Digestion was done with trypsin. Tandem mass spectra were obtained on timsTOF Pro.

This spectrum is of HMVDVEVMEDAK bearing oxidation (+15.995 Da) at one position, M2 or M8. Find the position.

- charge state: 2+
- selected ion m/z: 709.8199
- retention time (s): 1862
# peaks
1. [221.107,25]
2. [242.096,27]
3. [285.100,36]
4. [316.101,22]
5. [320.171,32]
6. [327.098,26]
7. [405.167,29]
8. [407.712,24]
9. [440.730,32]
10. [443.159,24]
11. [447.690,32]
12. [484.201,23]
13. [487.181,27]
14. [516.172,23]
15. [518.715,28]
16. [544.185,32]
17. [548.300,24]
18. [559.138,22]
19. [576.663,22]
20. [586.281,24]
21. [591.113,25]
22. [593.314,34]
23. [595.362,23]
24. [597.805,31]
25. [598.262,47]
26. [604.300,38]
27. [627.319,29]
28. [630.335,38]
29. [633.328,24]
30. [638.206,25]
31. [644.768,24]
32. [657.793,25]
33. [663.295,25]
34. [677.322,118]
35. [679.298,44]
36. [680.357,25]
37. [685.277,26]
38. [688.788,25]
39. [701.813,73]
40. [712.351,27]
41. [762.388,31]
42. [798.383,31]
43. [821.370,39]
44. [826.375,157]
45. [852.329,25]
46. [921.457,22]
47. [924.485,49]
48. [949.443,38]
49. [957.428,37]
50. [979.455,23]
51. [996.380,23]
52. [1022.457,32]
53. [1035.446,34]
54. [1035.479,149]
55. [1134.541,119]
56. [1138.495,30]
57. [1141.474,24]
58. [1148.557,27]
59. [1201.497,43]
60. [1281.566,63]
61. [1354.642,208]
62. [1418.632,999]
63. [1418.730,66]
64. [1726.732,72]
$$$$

A modification at M2 accounts for b7 at 826.375, y9 at 1035.479 and y10 at 1134.541, whereas one at M8 does not. The modification is assigned to M2: HM[Oxidation]VDVEVMEDAK.

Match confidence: confident
Peak identities: 285.100: b2 | 320.171: b3-CH4SO | 598.262: b5 | 798.383: a7 | 821.370: y7 | 826.375: b7 | 957.428: b8 | 1022.457: b9-CH4SO | 1035.479: y9 | 1134.541: y10 | 1201.497: b10 | 1281.566: y11 | 1418.632: precursor